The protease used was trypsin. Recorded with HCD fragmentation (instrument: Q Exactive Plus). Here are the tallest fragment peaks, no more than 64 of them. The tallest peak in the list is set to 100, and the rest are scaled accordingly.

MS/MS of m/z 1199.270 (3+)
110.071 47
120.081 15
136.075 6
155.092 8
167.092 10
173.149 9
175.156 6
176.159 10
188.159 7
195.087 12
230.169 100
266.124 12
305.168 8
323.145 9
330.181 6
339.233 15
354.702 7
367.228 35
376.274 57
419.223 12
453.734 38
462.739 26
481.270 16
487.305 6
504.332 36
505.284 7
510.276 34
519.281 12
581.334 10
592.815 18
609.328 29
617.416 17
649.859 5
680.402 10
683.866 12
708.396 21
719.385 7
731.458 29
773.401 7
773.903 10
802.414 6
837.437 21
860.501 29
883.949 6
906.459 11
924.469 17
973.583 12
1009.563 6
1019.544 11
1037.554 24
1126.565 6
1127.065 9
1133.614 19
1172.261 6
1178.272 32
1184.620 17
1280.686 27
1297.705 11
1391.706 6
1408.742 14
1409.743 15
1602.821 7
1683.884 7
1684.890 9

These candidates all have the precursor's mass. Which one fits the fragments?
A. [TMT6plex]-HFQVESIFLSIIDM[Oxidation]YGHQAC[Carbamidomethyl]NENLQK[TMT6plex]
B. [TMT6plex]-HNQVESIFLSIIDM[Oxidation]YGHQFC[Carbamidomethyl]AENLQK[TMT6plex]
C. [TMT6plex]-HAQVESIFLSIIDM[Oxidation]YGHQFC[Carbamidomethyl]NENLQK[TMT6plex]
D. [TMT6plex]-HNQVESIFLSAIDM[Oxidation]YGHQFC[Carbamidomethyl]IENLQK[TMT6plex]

Result: D, [TMT6plex]-HNQVESIFLSAIDM[Oxidation]YGHQFC[Carbamidomethyl]IENLQK[TMT6plex].

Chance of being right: 99%
Peaks accounted for: 110.071 imm. H, 120.081 imm. F, 136.075 imm. Y, 167.092 internal GH-CO, 195.087 internal GH, 230.169 tag ion, 266.124 internal HQ, 305.168 b_3++, 323.145 internal GHQ, 339.233 a_1, 354.702 b_4++, 367.228 b_1, 376.274 y_1, 419.223 b_5++, 453.734 b_6-H2O++, 462.739 b_6++, 481.270 b_2, 504.332 y_2, 510.276 b_7-H2O++, 519.281 b_7++, 581.334 a_3, 592.815 b_8++, 609.328 b_3, 617.416 y_3, 680.402 a_4, 683.866 b_10-H2O++, 708.396 b_4, 719.385 b_11-H2O++, 731.458 y_4, 773.401 y_10++, 773.903 y_10++ iso1, 837.437 b_5, 860.501 y_5, 906.459 b_6-H2O, 924.469 b_6, 973.583 y_6, 1009.563 a_7, 1019.544 b_7-H2O, 1037.554 b_7, 1133.614 y_7, 1184.620 b_8, 1280.686 y_8, 1297.705 b_9, 1391.706 y_9-NH3, 1408.742 y_9, 1409.743 y_9 iso1, 1602.821 y_11, 1683.884 b_13, 1684.890 b_13 iso1